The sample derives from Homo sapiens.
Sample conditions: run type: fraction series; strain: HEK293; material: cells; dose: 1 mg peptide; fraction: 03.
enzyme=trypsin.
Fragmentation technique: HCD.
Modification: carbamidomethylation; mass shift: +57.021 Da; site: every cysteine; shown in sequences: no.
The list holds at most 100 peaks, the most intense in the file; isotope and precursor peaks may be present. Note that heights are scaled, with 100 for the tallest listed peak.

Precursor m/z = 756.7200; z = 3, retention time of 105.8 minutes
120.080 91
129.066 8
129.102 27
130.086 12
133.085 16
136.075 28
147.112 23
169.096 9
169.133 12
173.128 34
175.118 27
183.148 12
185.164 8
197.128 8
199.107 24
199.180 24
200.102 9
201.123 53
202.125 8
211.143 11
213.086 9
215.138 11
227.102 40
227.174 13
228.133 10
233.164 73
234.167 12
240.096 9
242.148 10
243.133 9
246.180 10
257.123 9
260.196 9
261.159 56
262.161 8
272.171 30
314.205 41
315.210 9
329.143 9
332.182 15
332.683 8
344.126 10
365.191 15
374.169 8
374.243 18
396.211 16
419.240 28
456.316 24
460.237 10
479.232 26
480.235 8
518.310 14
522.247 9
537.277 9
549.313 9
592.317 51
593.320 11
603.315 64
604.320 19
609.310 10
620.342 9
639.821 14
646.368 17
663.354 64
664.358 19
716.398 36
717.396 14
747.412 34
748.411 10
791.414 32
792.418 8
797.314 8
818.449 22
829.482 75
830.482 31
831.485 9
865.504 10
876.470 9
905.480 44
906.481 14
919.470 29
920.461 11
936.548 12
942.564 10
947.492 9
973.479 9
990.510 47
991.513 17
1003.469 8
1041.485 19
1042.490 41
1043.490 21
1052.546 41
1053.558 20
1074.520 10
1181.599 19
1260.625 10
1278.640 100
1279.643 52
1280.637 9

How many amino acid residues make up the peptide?
20 residues in total.

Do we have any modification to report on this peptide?
Yes. Mods: carbamylation on the N-terminus.

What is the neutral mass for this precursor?
Applying (m/z − 1.00728) × 3 yields 2267.138 Da.

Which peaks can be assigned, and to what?
y1 at 175.118, y2 at 272.171, y3 at 419.240, y4 at 518.310, y5 at 646.368, y6 at 747.412, y7 at 818.449, y8 at 905.480, y9 at 1052.546, y10 at 1181.599, y11 at 1278.640, y11^2 at 639.821, b2 at 228.133, b3 at 365.191, b4 at 479.232, b5 at 592.317, b6 at 663.354, b6^2 at 332.182, b7 at 791.414, b7^2 at 396.211, b8 at 919.470, b8^2 at 460.237, b9 at 990.510, y11-H2O at 1260.625, b9-NH3 at 973.479, internal-AP at 169.096, internal-PE-CO at 199.107, internal-AQ at 200.102, internal-PE at 227.102, internal-QQ at 257.123, internal-PEF at 374.169, immonium F at 120.080, b6^2 isotope at 332.683, b4 isotope at 480.235, b5 isotope at 593.320, b6 isotope at 664.358, y6 isotope at 748.411, b7 isotope at 792.418, y8 isotope at 906.481, b9 isotope at 991.513, y9 isotope at 1053.558, y11 isotope at 1279.643, y11 2nd isotope at 1280.637

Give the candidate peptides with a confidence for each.
1. [Carbamyl]-ALHNLAQQAPEFSATQVFPR, very strong, 99%

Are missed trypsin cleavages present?
There are none.

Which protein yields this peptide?
Tubulin-specific chaperone D (TBCD, Q9BTW9), residues 586 to 605.